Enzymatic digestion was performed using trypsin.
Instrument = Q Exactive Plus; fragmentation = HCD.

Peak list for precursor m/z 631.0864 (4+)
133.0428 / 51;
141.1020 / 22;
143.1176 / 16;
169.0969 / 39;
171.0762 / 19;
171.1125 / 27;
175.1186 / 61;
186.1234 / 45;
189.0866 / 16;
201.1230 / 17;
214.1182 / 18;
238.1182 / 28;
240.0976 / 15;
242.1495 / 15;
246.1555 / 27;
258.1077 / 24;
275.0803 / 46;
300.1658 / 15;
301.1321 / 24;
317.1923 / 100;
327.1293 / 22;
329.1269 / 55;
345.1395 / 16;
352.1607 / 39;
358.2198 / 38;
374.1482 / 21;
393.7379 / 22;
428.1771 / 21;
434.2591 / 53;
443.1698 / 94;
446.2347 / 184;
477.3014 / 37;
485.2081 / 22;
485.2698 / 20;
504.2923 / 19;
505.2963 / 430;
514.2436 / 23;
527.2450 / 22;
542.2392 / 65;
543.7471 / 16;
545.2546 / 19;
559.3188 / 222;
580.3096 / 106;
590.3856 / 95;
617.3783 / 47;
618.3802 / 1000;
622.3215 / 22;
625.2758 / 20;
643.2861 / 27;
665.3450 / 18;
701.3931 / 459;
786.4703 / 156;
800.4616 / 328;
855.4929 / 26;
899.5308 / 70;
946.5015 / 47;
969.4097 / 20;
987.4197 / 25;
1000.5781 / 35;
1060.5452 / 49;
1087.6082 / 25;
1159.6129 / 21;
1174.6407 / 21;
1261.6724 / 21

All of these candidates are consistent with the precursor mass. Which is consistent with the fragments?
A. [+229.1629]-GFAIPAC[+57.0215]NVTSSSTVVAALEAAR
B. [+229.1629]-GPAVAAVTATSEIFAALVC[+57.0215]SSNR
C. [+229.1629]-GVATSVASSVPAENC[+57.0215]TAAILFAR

Choose A, [+229.1629]-GFAIPAC[+57.0215]NVTSSSTVVAALEAAR.

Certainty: 99%
Ion assignments:
b4 618.3802
y7 701.3931
b3 505.2963
y8 800.4616
y5 559.3188
y4 446.2347
b6 786.4703
y3 317.1923
a4 590.3856
PAC[+57.0215]N internal 443.1698
y9 899.5308
PAC[+57.0215]NV internal 542.2392
y1 175.1186
PAC[+57.0215] internal 329.1269
b2 434.2591
immonium C(cam) 133.0428
b8 1060.5452
b7 946.5015
C[+57.0215]N internal 275.0803
NV-CO internal 186.1234
PA internal 169.0969
a3 477.3014
y10 1000.5781
VA internal 171.1125
y2 246.1555
PAC[+57.0215]NVT internal 643.2861
y11 1087.6082
PA-CO internal 141.1020
y12 1174.6407
b9 1159.6129
y13 1261.6724
C[+57.0215]NV internal 374.1482
TS-H2O internal 171.0762
NV internal 214.1182
VT internal 201.1230
VA-CO internal 143.1176
TS internal 189.0866
y3-NH3 300.1658
VAA internal 242.1495